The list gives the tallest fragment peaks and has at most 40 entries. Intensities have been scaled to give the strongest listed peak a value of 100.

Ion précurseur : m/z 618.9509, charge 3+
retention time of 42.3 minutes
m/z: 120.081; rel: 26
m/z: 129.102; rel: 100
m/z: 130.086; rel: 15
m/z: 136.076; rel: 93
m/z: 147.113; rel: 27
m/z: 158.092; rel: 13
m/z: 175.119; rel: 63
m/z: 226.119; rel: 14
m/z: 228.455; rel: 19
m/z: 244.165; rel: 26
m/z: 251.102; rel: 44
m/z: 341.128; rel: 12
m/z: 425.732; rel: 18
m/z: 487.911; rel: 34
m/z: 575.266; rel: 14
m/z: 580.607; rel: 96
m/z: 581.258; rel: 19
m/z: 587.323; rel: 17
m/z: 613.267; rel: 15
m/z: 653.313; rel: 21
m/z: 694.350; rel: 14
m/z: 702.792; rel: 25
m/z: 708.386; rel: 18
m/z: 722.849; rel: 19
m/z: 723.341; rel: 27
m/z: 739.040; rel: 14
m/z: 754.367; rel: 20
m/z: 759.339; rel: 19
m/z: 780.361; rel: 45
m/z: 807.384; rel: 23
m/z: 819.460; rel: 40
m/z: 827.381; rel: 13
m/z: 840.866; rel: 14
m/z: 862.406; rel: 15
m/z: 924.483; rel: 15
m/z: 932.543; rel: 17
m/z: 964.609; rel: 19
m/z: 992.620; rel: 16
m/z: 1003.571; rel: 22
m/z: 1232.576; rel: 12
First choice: DYDRYYERNELYR, confident
Mods: none
Formula: C82H115N23O27
Monoisotopic mass: 1853.8333 Da
Precursor error: -1.3 ppm
Matched intensity: 51%
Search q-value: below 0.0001
Residues whose order the peaks leave open: Y2-D3, Y5-E7, N9-E10
Matched peaks:
* 136.076 = Imm-Y
* 158.092 = y1-NH3
* 175.119 = y1
* 251.102 = a2
* 425.732 = y6(2+)
* 487.911 = y10(3+)
* 580.607 = y12(3+)
* 581.258 = b8(2+)
* 613.267 = precursor-NH3(3+)
* 653.313 = y9(2+)
* 694.350 = y5
* 702.792 = b10(2+)
* 722.849 = y10-NH3(2+)
* 759.339 = b11(2+)
* 780.361 = y11-NH3(2+)
* 840.866 = b12(2+)
Probable co-eluting peptide: KNPTPESVAIGELKGTSK [z=3] - y1 147.113, y8 819.460, b9 924.483, y9 932.543, y10 1003.571

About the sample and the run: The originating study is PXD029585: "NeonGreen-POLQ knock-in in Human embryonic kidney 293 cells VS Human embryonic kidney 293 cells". In terms of species, the sample is from Homo sapiens. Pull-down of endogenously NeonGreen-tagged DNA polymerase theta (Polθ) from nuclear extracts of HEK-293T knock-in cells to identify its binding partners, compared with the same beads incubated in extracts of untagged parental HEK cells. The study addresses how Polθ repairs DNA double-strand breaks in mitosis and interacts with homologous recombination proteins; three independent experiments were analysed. The sample: strain: HEK-293T; material: nuclear extract; extract: mNeonGreen-Trap immunoprecipitation. Peptides were generated by digestion with trypsin. Mass spectrometer Orbitrap Exploris 480, fragmentation HCD.